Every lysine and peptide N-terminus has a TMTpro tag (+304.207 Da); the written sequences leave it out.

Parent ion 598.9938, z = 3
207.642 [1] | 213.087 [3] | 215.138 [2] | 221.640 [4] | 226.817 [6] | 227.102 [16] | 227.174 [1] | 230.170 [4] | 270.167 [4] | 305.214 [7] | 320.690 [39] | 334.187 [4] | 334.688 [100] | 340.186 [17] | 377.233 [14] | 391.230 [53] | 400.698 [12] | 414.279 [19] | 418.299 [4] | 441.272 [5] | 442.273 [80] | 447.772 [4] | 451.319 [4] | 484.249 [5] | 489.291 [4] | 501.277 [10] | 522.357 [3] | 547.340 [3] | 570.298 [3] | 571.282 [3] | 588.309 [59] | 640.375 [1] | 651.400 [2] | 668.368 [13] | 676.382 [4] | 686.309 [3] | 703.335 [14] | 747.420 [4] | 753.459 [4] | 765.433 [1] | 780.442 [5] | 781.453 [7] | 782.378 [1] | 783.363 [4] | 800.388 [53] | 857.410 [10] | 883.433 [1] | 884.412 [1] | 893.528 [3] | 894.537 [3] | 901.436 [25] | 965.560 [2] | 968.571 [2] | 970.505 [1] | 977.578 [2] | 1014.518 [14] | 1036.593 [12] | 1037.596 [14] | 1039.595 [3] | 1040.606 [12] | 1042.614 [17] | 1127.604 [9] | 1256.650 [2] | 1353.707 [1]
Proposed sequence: HPELITPDSPTQR, 99%
Modified residues: only the fixed ones
Chemical formula: C72[13C]7H128N20[15N]2O25
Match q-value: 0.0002
Measured neutral mass: 1793.960 Da
Order taken from the database: P10-R13
Assignments:
- 213.087: int(PD)
- 215.138: int(IT)
- 221.640: b1++
- 227.102: int(PE)
- 227.174: int(LI)
- 270.167: b2++
- 305.214: intact tag
- 334.688: b3++
- 340.186: int(PEL)
- 391.230: b4++
- 400.698: y7++
- 414.279: a1+
- 442.273: b1+
- 447.772: b5++
- 484.249: y4-NH3+
- 489.291: b6-H2O++
- 501.277: y4+
- 570.298: y5-H2O+
- 571.282: y5-NH3+
- 588.309: y5+
- 640.375: a3+
- 668.368: b3+
- 686.309: y6-NH3+
- 703.335: y6+
- 753.459: a4+
- 781.453: b4+
- 782.378: y7-H2O+
- 783.363: y7-NH3+
- 800.388: y7+
- 883.433: y8-H2O+
- 884.412: y8-NH3+
- 894.537: b5+
- 901.436: y8+
- 977.578: b6-H2O+
- 1014.518: y9+
- 1127.604: y10+
- 1256.650: y11+
- 1353.707: y12+

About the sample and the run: The proteins were cleaved with trypsin. Acquired on Orbitrap Fusion Lumos.